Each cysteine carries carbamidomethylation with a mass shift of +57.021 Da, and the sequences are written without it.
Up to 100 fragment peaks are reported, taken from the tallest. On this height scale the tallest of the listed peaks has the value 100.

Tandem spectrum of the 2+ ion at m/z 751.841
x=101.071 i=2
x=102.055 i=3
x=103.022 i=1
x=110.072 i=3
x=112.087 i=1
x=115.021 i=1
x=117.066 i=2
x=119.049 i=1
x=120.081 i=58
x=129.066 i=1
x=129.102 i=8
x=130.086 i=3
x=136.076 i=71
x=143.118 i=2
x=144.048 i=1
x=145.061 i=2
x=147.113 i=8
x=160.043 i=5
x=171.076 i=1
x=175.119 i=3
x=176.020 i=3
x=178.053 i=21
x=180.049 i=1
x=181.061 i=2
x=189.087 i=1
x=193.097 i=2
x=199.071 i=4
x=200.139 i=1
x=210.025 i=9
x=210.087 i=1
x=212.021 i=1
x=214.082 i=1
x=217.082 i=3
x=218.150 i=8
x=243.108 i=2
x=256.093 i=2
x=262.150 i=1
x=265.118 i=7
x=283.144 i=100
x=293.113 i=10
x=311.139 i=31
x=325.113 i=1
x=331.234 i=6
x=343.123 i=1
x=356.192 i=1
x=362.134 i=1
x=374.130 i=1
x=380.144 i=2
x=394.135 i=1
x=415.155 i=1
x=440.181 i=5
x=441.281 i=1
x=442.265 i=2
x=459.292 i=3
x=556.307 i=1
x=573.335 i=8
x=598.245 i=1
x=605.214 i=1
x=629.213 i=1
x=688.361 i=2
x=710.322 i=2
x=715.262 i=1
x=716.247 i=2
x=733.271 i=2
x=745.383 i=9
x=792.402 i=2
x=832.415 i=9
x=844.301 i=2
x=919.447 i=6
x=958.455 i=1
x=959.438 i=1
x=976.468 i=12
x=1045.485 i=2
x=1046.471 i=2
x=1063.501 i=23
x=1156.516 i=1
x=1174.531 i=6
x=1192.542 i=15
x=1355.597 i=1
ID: FYESGSSGDNQLAK
Estimated confidence: very strong, 99%
Theoretical neutral mass: 1501.6685 Da
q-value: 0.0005
Order not shown by the fragments: none
Assignments: Imm-Q at 101.071, Imm-E at 102.055, internal-SG-CO at 117.066, Imm-F at 120.081, y1-H2O at 129.102, y1-NH3 at 130.086, Imm-Y at 136.076, internal-SG at 145.061, y1 at 147.113, internal-ES-CO at 189.087, internal-ES-H2O at 199.071, y2-H2O at 200.139, internal-ES at 217.082, y2 at 218.150, internal-NQ at 243.108, internal-YE-CO at 265.118, a2 at 283.144, internal-YE at 293.113, b2 at 311.139, y3 at 331.234, internal-NQL at 356.192, internal-YES-H2O at 362.134, internal-SGDN at 374.130, internal-YES at 380.144, internal-GDNQ at 415.155, b3 at 440.181, y4-H2O at 441.281, y4-NH3 at 442.265, y4 at 459.292, y5-NH3 at 556.307, y5 at 573.335, y6 at 688.361, y7 at 745.383, y8 at 832.415, y9 at 919.447, y10-H2O at 958.455, y10-NH3 at 959.438, y10 at 976.468, y11-H2O at 1045.485, y11-NH3 at 1046.471, y11 at 1063.501, y12-H2O at 1174.531, y12 at 1192.542, y13 at 1355.597

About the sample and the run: Source organism: Macrostomum lignano. Peptides were generated by digestion with trypsin. Fragmentation by HCD; spectra measured on Q Exactive.